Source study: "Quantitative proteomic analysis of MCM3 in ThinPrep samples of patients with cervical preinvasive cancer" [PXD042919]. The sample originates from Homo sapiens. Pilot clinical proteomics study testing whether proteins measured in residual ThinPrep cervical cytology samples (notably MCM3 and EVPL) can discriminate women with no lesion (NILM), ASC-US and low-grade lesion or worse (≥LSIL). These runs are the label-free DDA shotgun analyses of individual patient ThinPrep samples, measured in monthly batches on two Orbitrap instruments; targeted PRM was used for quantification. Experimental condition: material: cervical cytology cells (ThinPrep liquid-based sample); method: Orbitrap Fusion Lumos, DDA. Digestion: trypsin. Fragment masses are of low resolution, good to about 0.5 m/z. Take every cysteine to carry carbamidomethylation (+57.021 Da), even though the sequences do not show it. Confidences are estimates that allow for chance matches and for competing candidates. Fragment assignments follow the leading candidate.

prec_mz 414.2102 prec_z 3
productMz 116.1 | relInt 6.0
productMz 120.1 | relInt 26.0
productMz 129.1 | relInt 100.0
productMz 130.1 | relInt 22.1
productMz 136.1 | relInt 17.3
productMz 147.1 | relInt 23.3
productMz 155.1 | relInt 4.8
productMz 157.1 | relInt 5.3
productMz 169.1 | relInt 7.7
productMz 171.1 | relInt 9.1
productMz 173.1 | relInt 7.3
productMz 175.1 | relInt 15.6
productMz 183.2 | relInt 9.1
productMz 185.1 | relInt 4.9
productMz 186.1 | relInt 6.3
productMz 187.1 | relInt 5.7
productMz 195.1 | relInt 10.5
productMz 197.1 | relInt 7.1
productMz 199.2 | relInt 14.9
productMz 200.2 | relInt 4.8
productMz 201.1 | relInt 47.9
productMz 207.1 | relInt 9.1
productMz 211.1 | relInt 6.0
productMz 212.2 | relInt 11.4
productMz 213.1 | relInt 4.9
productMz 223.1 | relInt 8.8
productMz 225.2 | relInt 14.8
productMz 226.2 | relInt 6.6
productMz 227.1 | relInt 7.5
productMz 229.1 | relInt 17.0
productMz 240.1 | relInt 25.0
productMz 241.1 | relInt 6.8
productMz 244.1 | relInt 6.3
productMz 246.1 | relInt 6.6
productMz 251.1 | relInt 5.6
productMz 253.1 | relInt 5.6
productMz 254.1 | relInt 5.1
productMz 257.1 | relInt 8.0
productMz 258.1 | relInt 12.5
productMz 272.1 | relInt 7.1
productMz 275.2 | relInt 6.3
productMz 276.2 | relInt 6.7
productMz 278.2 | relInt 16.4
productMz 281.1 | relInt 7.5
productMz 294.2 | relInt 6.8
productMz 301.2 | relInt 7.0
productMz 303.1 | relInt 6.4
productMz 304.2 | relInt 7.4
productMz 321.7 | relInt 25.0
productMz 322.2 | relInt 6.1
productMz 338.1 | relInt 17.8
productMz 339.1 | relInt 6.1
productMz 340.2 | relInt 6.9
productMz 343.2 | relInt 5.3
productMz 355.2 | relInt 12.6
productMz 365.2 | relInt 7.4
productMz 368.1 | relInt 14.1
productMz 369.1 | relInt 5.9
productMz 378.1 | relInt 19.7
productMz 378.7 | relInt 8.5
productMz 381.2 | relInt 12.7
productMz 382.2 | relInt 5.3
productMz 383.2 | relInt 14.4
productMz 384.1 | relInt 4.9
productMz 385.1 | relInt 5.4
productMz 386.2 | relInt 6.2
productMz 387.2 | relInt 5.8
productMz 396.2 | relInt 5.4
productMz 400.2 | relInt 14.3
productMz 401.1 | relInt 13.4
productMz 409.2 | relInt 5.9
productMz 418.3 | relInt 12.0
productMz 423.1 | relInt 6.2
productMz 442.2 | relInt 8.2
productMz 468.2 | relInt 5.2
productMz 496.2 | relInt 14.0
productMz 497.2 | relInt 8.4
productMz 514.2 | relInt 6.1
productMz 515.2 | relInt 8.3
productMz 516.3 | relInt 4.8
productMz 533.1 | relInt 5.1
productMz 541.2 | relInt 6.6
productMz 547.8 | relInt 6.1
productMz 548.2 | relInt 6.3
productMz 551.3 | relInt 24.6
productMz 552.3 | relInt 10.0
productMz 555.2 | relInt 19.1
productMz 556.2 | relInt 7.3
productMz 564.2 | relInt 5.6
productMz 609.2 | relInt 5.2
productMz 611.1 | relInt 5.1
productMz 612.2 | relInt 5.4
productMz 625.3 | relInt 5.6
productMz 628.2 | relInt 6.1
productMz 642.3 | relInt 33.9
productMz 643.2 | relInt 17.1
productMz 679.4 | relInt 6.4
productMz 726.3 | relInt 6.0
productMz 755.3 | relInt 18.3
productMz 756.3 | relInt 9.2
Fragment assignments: 147.1 y1; 275.2 y2; 418.3 y3; 555.2 y4; 278.2 y4^2; 642.3 y5; 321.7 y5^2; 755.3 y6; 378.1 y6^2; 129.1 y1-H2O; 400.2 y3-H2O; 240.1 b2-H2O; 355.2 b3-H2O; 258.1 b2 or y2-NH3; 643.2 y5 isotope; 756.3 y6 isotope
ID: EQDLLSHE(me)QK - 0.90
Mods: methylation on E8; Error: -0.6 ppm; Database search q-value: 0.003; From protein: Semenogelin-1 (SEMG1, P04279); Residues: 414-423; Protein's organism: Homo sapiens